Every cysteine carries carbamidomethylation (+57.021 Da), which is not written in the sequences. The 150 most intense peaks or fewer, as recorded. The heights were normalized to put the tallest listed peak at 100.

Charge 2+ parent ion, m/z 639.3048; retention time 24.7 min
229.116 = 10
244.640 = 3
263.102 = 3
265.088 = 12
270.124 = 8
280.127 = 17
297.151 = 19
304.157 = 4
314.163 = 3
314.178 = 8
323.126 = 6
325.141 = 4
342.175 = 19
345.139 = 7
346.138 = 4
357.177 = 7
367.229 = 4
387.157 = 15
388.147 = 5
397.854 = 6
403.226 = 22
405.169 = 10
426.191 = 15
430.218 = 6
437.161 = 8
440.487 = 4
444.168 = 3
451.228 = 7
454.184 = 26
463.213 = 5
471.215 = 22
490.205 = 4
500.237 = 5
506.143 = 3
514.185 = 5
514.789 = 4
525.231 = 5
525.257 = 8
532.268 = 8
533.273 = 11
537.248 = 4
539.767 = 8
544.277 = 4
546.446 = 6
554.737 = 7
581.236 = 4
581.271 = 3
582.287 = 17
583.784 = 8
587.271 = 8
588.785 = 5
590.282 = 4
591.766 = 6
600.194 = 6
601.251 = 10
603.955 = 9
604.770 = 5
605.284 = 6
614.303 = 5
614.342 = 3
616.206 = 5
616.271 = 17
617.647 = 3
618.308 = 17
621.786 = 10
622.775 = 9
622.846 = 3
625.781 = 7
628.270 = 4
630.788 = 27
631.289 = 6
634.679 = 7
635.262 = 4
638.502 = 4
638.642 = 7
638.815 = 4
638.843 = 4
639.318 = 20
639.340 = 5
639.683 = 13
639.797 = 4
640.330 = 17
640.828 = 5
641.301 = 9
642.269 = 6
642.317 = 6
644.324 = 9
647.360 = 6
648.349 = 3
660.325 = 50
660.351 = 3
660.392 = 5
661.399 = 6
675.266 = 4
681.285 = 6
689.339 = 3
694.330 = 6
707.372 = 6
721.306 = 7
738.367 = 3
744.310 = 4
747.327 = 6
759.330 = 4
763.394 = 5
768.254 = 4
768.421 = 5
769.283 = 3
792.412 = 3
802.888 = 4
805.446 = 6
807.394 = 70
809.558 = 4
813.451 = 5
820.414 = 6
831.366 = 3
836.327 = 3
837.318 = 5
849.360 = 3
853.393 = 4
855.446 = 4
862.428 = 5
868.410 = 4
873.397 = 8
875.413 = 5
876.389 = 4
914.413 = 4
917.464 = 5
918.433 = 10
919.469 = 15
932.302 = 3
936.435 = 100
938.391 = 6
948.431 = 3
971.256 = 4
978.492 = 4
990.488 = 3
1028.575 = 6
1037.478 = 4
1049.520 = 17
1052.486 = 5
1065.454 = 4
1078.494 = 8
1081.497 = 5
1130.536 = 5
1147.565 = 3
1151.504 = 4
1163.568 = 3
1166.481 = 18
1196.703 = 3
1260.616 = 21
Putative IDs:
* NNIEFQEVER | very strong
PTMs: none
Matched intensity: 32%
Bonds covered: 8 of 9
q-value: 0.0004
Measured neutral mass: 1276.595 Da
Assigned peaks: y7+ (936.435), y6+ (807.394), y5+ (660.325), precursor-NH3++ (630.788), b4+ (471.215), y3+ (403.226), b3+ (342.175), y9++ (582.287), y8+ (1049.520), y7-H2O+ (918.433), b5-NH3+ (601.251), a3+ (314.178), y4+ (532.268), precursor-NH3++ 13C (631.289), y5-H2O+ (642.317), y2+ (304.157), y9+ (1163.568)

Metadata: The peptides come from proteins digested with trypsin.